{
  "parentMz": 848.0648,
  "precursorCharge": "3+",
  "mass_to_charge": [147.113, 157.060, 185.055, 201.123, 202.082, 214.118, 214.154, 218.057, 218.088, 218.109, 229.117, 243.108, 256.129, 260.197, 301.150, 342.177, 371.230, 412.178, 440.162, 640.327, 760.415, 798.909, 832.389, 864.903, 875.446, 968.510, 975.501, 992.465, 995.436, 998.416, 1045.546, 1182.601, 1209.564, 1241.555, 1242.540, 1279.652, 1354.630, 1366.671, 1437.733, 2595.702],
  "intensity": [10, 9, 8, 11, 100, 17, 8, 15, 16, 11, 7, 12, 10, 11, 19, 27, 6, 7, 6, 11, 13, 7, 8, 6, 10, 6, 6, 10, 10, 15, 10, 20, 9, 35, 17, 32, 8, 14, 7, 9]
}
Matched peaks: 202.082 b2 | 1279.652 y12 | 1182.601 y11 | 301.150 b3 | 214.118 NV internal | 1366.671 y13 | 760.415 y7 | 260.197 y2 | 640.327 y12(2+) | 201.123 TV internal | 875.446 y8 | 992.465 y20(2+) | 256.129 ASP internal | 1045.546 y10 | 147.113 y1 | 185.055 b2-17 | 1437.733 y14 | 229.117 VE internal | 412.178 b4-18 | 371.230 y3-18
Likeliest peptide: SNVEEADAAM[Oxidation]AASPHAVDGNTVELK, probability 99%
Modified residues: oxidation on M10 | Molecular formula: C104H168N30O42S | Theoretical neutral mass: 2541.1653 Da | Error: +2.9 ppm | Bonds covered: 12 of 24 | Source protein: Heterogeneous nuclear ribonucleoprotein A0 (HNRNPA0, Q13151) | Residues: 56-80 | Organism: Homo sapiens | Peptide ends: one end was not made by the enzyme | Order not shown by the fragments: S1-N2, A6-A11, A16-V17, G19-E23

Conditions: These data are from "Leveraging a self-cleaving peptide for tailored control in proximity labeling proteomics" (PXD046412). The sample was sourced from Homo sapiens. Recorded for this sample: material: cells; extract: streptavidin pull-down of biotinylated proteins. The proteins had been digested by trypsin. The instrument used was Q Exactive HF. Fragments with a clear isotope pattern were recalculated as singly charged ions.